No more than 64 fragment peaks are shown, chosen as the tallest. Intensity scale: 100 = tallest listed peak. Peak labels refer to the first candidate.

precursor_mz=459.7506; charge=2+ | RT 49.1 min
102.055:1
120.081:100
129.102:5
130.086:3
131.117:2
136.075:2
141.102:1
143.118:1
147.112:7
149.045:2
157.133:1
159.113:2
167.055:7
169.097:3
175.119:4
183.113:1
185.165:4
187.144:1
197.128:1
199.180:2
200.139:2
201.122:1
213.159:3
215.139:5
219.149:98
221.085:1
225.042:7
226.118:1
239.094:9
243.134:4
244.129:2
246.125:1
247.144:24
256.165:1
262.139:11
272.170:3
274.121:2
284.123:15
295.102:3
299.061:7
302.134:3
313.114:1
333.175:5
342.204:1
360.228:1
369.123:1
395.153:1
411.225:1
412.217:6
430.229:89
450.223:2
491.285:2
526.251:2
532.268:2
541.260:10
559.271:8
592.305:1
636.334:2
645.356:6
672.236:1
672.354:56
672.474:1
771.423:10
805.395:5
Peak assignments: imm. E = 102.055 | imm. F = 120.081 | y1-H2O = 129.102 | y1-NH3 = 130.086 | int. PA-CO = 141.102 | y1 = 147.112 | int. PA = 169.097 | int. VL-CO = 185.165 | int. VL = 213.159 | int. LE-CO = 215.139 | a2 = 219.149 | int. LE = 243.134 | y2-H2O = 244.129 | b2 = 247.144 | y2 = 262.139 | int. PAD = 284.123 | y3 = 333.175 | int. VLE = 342.204 | b3 = 360.228 | int. LEPA = 411.225 | y4-H2O = 412.217 | y4 = 430.229 | y5-H2O = 541.260 | y5 = 559.271 | y6 = 672.354 | y7 = 771.423
Peptide call: FVLEPADK [99%]
PTMs: none | Calculated monoisotopic mass: 917.4858 Da | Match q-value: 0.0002 | Measured neutral mass: 917.487 Da | Order not fixed by the main ion series: none

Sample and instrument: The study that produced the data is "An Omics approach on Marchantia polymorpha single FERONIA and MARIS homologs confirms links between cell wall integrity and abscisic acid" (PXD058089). Material from Marchantia polymorpha was analysed. Experimental condition: run type: fraction series; material: thallus with rhizoids; pooled conditions: Tak-1, Tak-2, Mpfer-1, Mpmri-1; extract: strong cation exchange fractionation; fraction: SCX fraction 6. The sample was digested using trypsin. The instrument was Q Exactive Plus, and the fragmentation method was HCD.